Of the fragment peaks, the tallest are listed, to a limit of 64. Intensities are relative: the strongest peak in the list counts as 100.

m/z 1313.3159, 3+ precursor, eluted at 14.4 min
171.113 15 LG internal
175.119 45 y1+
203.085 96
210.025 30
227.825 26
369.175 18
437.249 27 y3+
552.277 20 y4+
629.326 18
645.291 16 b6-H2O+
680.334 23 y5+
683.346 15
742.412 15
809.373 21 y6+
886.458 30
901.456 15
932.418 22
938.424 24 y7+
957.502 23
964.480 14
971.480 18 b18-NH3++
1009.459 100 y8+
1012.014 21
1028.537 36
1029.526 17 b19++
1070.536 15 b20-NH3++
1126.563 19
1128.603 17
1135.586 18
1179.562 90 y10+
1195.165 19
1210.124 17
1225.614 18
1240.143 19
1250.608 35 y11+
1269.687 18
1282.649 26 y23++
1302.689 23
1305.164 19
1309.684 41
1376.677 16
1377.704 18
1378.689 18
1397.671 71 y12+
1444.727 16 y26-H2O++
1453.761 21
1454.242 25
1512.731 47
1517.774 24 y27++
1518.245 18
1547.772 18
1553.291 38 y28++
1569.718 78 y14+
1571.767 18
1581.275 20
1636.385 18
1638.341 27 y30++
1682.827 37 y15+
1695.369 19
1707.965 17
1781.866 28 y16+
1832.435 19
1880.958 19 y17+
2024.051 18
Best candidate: FEDGTLGLAQNLDEREIGVVVLGDFAGIAEEQDVYR (0.99)
Mass error: -3.1 ppm
Bonds covered: 18 of 35
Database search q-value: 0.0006

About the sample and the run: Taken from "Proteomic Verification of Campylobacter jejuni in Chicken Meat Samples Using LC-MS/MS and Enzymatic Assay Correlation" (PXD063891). Recorded for this sample: material: bacterial colonies isolated from retail chicken meat; medium: selective agar, microaerobic, 37 °C; extract: whole-cell lysate, in-gel trypsin digest. The protease here was trypsin. Acquisition instrument: Orbitrap Exploris 240.